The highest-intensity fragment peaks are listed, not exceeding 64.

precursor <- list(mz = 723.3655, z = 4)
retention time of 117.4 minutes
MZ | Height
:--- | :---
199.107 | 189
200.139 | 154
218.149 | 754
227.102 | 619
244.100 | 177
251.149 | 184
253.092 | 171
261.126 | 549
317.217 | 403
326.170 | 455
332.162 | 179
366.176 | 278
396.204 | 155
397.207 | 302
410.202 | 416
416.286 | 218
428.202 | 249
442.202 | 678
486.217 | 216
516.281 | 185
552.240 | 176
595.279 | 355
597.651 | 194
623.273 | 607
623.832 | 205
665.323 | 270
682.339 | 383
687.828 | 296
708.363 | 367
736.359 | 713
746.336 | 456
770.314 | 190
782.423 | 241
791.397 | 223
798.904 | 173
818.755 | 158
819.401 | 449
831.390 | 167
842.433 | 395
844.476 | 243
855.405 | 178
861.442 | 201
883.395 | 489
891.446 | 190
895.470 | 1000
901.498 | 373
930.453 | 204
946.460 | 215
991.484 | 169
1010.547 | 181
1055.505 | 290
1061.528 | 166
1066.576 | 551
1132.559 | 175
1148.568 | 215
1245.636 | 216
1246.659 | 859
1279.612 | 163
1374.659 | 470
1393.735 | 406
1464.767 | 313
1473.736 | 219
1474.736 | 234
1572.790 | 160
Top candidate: IM[+15.9949]AGELDHLPEVAFYM[+57.0215]VGGIEEVVAK
Conf.: outside chance
Runners-up: IM[+15.9949]AGELDHLPE[+57.0215]VAFYMVGGIEEVVAK (outside chance)
The fragments leave the site open.
Observed mass: 2889.433 Da
Fragment assignments under the best match: 218.149 is y2+ | 442.202 is b8++ | 261.126 is b2+ | 883.395 is b8+ | 1374.659 is b13-H2O+ | 746.336 is b7+ | 326.170 is int. PEV | 819.401 is b8-CH4SO+ | 317.217 is y3+ | 682.339 is b7-CH4SO+ | 901.498 is y9+ | 397.207 is int. PEVA | 366.176 is int. LDH | 844.476 is y8+ | 416.286 is y4+ | 332.162 is b3+ | 855.405 is a8+ | 200.139 is y2-H2O+

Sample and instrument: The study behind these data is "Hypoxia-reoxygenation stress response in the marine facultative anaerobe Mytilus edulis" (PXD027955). Organism: Mytilus edulis. Conditions of this sample: material: digestive gland mitochondria; extract: phosphoprotein enrichment; treatment: normoxic control. The digestion used trypsin. Analysis was carried out on Q Exactive.